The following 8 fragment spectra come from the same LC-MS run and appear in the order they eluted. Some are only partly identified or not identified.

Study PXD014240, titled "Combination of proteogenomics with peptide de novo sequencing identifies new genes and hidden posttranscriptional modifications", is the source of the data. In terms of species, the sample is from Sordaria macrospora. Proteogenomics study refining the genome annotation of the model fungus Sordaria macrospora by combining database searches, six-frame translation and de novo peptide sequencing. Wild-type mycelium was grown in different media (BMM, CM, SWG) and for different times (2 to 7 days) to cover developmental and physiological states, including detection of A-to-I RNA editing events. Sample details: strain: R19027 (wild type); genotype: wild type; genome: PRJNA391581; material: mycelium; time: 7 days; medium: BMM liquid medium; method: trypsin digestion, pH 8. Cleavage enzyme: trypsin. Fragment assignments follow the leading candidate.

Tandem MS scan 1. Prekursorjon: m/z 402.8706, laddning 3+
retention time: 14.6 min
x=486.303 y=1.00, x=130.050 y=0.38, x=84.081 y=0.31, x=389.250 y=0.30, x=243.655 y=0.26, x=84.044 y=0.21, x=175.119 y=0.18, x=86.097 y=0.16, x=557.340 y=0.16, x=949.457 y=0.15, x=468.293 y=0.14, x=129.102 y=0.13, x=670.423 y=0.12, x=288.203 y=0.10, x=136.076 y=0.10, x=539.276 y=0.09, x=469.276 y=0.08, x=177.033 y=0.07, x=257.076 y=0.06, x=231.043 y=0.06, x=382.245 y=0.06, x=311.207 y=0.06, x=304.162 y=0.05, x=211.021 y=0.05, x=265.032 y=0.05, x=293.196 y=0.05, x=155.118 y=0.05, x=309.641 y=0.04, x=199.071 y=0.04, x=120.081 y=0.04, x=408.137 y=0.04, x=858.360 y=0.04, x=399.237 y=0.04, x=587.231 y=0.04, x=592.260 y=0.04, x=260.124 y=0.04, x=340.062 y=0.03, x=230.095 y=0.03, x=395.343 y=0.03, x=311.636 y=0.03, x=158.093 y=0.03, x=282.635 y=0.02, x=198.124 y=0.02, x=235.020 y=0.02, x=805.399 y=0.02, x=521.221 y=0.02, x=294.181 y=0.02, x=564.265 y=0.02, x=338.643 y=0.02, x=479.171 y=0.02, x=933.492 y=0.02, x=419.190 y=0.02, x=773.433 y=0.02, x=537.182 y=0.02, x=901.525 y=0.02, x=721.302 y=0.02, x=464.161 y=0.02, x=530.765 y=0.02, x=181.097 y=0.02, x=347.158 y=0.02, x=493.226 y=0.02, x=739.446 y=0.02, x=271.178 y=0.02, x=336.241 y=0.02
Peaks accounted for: 175.12 is y1 +R, 288.20 is y2 +L, 389.25 is y3 +T, 486.30 is y4 +P, 243.66 is y4^2+, 557.34 is y5 +A, 670.42 is y6 +I, 537.18 is b2 +KC(+305.07), 721.30 is b4 +IA, 158.09 is y1-NH3, 271.18 is y2-NH3, 468.29 is y4-H2O, 469.28 is y4-NH3, 84.08 is imm K-NH3, 86.10 is imm L/I
First choice: KC(+305.07)IAPTLR
Conf.: very likely
Also possible: n/a
Modified residues: glutathionylation on C2
Theoretical neutral mass: 1205.5897 Da
Share of listed intensity explained: 53%

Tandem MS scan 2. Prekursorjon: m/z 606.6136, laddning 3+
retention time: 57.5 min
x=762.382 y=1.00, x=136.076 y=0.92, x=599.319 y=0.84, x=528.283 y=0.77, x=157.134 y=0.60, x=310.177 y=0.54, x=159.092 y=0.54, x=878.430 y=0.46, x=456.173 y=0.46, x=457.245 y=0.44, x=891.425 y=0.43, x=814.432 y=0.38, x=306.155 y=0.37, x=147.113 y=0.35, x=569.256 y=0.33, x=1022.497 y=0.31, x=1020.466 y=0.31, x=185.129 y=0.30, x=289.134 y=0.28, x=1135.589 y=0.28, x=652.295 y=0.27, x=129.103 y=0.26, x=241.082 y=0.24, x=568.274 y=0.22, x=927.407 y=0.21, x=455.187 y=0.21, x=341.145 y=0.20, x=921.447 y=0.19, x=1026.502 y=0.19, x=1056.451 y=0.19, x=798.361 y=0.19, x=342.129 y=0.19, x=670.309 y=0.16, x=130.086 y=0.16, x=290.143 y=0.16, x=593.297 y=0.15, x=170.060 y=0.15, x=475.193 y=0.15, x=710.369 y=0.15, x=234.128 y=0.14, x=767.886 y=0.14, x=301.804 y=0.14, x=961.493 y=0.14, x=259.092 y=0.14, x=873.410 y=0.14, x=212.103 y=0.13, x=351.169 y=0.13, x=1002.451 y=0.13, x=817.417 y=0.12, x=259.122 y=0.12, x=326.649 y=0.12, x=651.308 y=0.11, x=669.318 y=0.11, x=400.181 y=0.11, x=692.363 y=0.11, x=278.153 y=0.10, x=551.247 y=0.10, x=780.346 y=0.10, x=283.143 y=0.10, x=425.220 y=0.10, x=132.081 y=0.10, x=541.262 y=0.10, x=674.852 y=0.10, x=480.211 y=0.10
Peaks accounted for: 147.11 is y1 +K, 310.18 is y2 +Y, 457.25 is y3 +F, 528.28 is y4 +A, 599.32 is y5 +A, 762.38 is y6 +Y, 891.43 is y7 +E, 1020.47 is y8 +E, 568.27 is y14^3+, 341.15 is b3 +N(+0.98)PQ, 456.17 is b4 +D, 569.26 is b5 +I, 670.31 is b6 +T, 798.36 is b7 +Q, 927.41 is b8 +E, 1056.45 is b9 +E, 129.10 is y1-H2O, 130.09 is y1-NH3, 873.41 is y7-H2O, 1002.45 is y8-H2O, 551.25 is b5-H2O, 652.30 is b6-H2O, 780.35 is b7-H2O, 541.26 is a5, 241.08 is EE-H2O internal, 259.09 is EE internal, 136.08 is imm Y
First choice: N(+0.98)PQDITQEEYAAFYK
Conf.: toss-up
Also possible: NPQ(+0.98)DITQEEYAAFYK [long shot]; NPQDITQ(+0.98)EEYAAFYK [long shot]

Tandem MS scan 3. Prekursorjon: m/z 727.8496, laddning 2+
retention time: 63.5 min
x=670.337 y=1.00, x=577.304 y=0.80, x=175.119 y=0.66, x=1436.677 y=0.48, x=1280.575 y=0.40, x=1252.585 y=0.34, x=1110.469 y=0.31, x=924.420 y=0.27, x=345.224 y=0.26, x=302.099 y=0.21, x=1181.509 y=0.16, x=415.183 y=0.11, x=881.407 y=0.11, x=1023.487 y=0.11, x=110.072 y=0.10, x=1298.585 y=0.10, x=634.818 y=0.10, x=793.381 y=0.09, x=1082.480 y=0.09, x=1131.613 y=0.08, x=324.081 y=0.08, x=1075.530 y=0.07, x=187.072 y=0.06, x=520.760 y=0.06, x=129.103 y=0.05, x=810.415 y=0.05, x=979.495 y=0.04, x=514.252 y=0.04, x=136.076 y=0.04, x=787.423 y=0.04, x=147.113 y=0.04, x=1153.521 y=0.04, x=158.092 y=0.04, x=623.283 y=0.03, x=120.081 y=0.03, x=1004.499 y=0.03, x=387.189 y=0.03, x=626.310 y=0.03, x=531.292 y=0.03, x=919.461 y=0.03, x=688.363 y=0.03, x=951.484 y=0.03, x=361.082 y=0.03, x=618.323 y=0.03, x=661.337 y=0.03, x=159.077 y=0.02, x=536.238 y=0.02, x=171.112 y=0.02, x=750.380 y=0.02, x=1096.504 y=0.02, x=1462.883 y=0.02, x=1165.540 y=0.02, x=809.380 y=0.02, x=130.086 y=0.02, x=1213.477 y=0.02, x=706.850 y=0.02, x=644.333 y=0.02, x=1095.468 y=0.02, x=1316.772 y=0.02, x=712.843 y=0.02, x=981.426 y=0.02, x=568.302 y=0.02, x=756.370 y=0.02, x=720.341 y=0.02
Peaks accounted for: no ion series assigned
First choice: none found

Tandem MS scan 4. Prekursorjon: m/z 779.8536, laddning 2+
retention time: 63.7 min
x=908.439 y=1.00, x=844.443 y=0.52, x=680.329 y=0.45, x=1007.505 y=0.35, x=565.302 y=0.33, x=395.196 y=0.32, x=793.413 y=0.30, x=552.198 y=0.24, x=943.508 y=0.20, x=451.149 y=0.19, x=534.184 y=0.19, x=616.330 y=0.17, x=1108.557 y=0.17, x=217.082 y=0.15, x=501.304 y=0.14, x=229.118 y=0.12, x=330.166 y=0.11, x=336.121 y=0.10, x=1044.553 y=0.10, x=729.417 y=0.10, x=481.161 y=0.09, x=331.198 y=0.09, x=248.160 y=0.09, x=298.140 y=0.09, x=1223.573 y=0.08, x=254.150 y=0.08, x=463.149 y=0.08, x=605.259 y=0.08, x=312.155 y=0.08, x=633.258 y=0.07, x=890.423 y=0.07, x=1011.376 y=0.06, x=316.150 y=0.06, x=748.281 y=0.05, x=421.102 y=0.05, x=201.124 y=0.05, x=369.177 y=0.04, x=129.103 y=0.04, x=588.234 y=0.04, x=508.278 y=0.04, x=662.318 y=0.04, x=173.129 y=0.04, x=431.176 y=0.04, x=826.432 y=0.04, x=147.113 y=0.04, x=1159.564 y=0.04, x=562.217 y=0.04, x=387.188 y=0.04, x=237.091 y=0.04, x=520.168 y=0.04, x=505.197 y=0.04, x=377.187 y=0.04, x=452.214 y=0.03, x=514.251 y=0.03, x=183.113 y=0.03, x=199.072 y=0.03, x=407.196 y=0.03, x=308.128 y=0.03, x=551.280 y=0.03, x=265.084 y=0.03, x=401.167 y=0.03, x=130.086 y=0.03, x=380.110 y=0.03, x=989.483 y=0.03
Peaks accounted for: 147.11 is y1 +K, 248.16 is y2 +T, 395.20 is y3 +M(+15.99), 508.28 is y4 +I, 565.30 is y5 +G, 680.33 is y6 +D, 793.41 is y7 +I, 908.44 is y8 +D, 1007.51 is y9 +V, 1108.56 is y10 +T, 1223.57 is y11 +D, 336.12 is b3 +AC(+47.98)I, 451.15 is b4 +D, 552.20 is b5 +T, 129.10 is y1-H2O, 130.09 is y1-NH3, 331.20 is y3-CH4SO, 377.19 is y3-H2O, 501.30 is y5-CH4SO, 616.33 is y6-CH4SO, 662.32 is y6-H2O, 729.42 is y7-CH4SO, 844.44 is y8-CH4SO, 890.42 is y8-H2O, 943.51 is y9-CH4SO, 1044.55 is y10-CH4SO, 534.18 is b5-H2O, 633.26 is b6-H2O, 748.28 is b7-H2O, 308.13 is a3, 173.13 is TV-CO internal, 183.11 is TV-H2O internal, 199.07 is DT-H2O internal, 201.12 is TV internal, 217.08 is DT internal, 229.12 is ID internal, 237.09 is C(+47.98)I-CO internal, 265.08 is C(+47.98)I internal, 298.14 is DTV-H2O internal, 312.16 is IDT-H2O internal, 316.15 is DTV internal, 330.17 is IDT internal, 380.11 is C(+47.98)ID internal, 401.17 is DIDG internal, 431.18 is DTVD internal, 481.16 is C(+47.98)IDT internal
First choice: AC(+47.98)IDTVDIDGIM(+15.99)TK
Conf.: very likely
Also possible: n/a
Modified residues: trioxidation on C2 and oxidation on M12
Theoretical neutral mass: 1557.6902 Da
Share of listed intensity explained: 89%

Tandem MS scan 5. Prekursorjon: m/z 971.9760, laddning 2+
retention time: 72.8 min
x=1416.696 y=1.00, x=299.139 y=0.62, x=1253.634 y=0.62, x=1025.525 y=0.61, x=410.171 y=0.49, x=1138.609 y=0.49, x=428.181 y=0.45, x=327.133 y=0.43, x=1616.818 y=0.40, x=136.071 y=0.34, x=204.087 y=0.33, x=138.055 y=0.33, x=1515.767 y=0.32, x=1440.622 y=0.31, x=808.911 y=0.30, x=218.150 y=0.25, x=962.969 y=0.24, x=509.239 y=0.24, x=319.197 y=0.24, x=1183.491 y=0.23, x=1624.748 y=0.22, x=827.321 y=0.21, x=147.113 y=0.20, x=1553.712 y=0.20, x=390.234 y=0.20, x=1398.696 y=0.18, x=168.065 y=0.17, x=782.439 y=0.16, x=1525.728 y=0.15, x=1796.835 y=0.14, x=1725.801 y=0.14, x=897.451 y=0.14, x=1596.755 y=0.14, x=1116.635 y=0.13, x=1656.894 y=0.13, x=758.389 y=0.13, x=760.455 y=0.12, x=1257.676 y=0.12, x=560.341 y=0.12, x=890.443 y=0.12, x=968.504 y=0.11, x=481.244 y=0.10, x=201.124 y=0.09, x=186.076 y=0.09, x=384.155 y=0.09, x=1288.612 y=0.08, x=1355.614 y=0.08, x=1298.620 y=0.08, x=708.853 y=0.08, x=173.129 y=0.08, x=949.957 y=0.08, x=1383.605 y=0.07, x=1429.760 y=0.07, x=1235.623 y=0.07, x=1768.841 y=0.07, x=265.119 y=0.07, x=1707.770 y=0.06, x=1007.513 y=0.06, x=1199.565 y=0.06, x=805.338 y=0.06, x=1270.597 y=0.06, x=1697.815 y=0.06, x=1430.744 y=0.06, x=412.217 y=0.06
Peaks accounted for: 147.11 is y1 +K, 218.15 is y2 +A, 319.20 is y3 +T, 390.23 is y4 +A, 560.34 is y6 +GI, 760.46 is y8 +TV, 968.50 is y10 +AD(+21.98), 1025.53 is y11 +G, 1138.61 is y12 +L, 1253.63 is y13 +D, 1416.70 is y14 +Y, 708.85 is y14^2+, 1515.77 is y15 +V, 758.39 is y15^2+, 1616.82 is y16 +T, 808.91 is y16^2+, 890.44 is y17^2+ +Y, 327.13 is b2 +YY, 428.18 is b3 +T, 805.34 is b6 +VYD, 1183.49 is b10, 1383.61 is b12 +TV, 1440.62 is b13 +G, 1553.71 is b14 +I, 1624.75 is b15 +A, 1725.80 is b16 +T, 1796.84 is b17 +A, 201.12 is y2-NH3, 1007.51 is y11-H2O, 1235.62 is y13-H2O, 1398.70 is y14-H2O, 410.17 is b3-H2O, 509.24 is b4-H2O, 299.14 is a2, 1355.61 is a12, 1525.73 is a14, 1596.76 is a15, 1768.84 is a17, 962.97 is p-H2O^2+, 265.12 is YT internal
First choice: YYTVYDLGADTVGIATAK with a sodium ion in place of a proton (+21.982 Da) (unlocalised)
Conf.: very likely
Also possible: n/a

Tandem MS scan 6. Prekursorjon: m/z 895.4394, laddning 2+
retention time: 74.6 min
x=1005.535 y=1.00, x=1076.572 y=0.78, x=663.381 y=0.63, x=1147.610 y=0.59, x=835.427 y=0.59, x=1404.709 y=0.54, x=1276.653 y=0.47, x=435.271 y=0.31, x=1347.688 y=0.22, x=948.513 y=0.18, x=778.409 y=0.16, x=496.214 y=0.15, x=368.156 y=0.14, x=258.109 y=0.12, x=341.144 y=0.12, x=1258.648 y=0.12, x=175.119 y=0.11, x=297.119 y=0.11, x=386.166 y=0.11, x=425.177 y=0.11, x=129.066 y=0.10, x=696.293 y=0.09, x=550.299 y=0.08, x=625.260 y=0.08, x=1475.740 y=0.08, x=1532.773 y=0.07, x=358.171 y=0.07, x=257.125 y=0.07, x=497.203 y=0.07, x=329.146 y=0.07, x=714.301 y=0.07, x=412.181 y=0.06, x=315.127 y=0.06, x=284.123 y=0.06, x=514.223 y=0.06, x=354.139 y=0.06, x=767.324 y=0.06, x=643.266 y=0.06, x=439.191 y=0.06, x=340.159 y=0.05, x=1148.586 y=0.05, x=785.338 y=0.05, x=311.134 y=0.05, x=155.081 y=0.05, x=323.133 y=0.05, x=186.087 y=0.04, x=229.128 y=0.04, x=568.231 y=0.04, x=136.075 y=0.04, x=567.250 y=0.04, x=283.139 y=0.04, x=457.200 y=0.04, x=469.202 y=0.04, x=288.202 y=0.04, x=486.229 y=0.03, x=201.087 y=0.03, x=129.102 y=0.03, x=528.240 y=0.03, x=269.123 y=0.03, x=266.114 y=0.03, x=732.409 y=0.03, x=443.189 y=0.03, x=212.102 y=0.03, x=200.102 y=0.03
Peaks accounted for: 175.12 is y1 +R, 288.20 is y2 +L, 435.27 is y3 +F, 550.30 is y4 +D, 663.38 is y5 +L, 778.41 is y6 +N(+0.98), 835.43 is y7 +G, 948.51 is y8 +L, 1005.54 is y9 +G, 1076.57 is y10 +A, 1147.61 is y11 +A, 1276.65 is y12 +E, 1347.69 is y13 +A, 1404.71 is y14 +G, 1475.74 is y15 +A, 1532.77 is y16 +G, 129.07 is b2 +GA, 258.11 is b3 +E, 315.13 is b4 +G, 386.17 is b5 +A, 443.19 is b6 +G, 514.22 is b7 +A, 643.27 is b8 +E, 714.30 is b9 +A, 785.34 is b10 +A, 1258.65 is y12-H2O, 297.12 is b4-H2O, 368.16 is b5-H2O, 425.18 is b6-H2O, 496.21 is b7-H2O, 625.26 is b8-H2O, 696.29 is b9-H2O, 767.32 is b10-H2O, 358.17 is a5, 486.23 is a7, 186.09 is GAG internal, 200.10 is AGA internal, 201.09 is AE internal, 257.13 is GAGA internal, 329.15 is AEGA internal
First choice: GAEGAGAEAAGLGN(+0.98)LDFLR
Conf.: near certain
Also possible: n/a
Modified residues: deamidation on N14
Theoretical neutral mass: 1788.8642 Da
Share of listed intensity explained: 87%

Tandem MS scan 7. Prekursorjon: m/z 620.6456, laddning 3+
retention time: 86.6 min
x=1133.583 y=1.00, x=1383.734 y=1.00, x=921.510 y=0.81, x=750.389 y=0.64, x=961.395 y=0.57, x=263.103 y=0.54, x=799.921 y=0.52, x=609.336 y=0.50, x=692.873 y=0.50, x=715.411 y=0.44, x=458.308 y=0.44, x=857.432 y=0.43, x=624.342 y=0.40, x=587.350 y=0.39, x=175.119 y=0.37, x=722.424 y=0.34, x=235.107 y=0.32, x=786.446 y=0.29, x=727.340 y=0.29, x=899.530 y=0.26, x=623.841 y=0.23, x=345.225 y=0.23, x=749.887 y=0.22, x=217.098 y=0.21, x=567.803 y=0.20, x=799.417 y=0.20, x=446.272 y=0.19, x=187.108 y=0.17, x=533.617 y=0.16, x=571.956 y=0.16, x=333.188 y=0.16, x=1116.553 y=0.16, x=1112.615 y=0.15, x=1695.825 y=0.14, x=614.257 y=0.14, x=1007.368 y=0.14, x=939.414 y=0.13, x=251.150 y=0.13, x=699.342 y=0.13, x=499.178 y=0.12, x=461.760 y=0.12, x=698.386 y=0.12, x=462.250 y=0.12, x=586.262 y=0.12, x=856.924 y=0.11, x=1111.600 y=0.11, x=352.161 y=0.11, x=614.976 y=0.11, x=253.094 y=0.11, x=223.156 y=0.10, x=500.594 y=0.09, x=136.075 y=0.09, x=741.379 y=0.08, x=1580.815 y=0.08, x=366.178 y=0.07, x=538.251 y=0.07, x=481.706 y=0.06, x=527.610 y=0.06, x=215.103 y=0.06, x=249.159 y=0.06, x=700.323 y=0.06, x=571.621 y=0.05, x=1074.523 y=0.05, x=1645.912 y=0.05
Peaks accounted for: 175.12 is y1 +R, 345.23 is y3 +GI, 458.31 is y4 +L, 587.35 is y5 +E, 715.41 is y6 +Q, 786.45 is y7 +A, 899.53 is y8 +L, 1133.58 is y10 +PD(+21.98), 623.84 is y11^2+ +L, 1383.73 is y12 +H, 749.89 is y13^2+ +D, 799.42 is y14^2+ +V, 856.92 is y15^2+ +D, 571.62 is y15^3+, 263.10 is b2 +FD, 614.26 is b5 +VDH, 727.34 is b6 +L, 961.40 is b8 +PD(+21.98), 698.39 is y6-NH3, 1580.82 is y14-NH3, 1695.83 is y15-NH3, 235.11 is a2, 586.26 is a5, 699.34 is a6, 614.98 is p-NH3^3+, 187.11 is DV-CO internal, 215.10 is DV internal, 223.16 is HL-CO internal, 251.15 is HL internal, 253.09 is DH internal, 352.16 is VDH internal, 366.18 is DHL internal
First choice: FDVDHLPDLAQELGIR plus a sodium ion in place of a proton (+21.982 Da), site not determined
Conf.: very likely
Also possible: n/a

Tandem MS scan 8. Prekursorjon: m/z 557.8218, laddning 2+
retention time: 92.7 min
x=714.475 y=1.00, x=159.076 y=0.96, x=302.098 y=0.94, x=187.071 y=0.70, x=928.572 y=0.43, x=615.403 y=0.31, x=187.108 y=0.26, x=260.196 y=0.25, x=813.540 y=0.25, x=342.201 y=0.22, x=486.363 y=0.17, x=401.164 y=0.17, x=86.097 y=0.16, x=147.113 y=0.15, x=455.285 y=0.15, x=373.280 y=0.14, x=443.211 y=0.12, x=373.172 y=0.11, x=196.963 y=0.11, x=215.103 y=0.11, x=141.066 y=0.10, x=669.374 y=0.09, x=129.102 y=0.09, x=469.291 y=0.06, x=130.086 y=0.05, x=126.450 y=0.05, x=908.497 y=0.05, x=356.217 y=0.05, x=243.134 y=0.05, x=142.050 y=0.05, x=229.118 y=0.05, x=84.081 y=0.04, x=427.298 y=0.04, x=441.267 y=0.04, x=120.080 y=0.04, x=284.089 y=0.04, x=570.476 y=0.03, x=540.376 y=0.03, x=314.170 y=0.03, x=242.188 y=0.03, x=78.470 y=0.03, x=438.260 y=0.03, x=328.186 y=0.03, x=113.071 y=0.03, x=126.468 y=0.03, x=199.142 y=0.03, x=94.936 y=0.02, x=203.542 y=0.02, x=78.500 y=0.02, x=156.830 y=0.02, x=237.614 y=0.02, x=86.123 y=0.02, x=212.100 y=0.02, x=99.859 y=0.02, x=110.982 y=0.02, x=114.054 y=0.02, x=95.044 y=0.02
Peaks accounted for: 147.11 is y1 +K, 260.20 is y2 +L, 373.28 is y3 +L, 486.36 is y4 +L, 615.40 is y5 +E, 714.48 is y6 +V, 813.54 is y7 +V, 928.57 is y8 +D, 187.07 is b2 +N(+0.98)A, 302.10 is b3 +D, 401.16 is b4 +V, 129.10 is y1-H2O, 130.09 is y1-NH3, 242.19 is y2-H2O, 284.09 is b3-H2O, 159.08 is a2, 373.17 is a4, 187.11 is DV-CO internal, 199.14 is VV internal, 215.10 is DV internal, 229.12 is VE internal, 243.13 is EL internal, 314.17 is DVV internal, 328.19 is VVE internal, 342.20 is VEL internal, 356.22 is ELL internal, 441.27 is VVEL internal, 443.21 is DVVE internal, 455.29 is VELL internal, 84.08 is imm K-NH3, 86.10 is imm L/I
First choice: N(+0.98)ADVVELLLK
Conf.: near certain
Also possible: n/a
Modified residues: deamidation on N1
Theoretical neutral mass: 1113.6281 Da
Share of listed intensity explained: 88%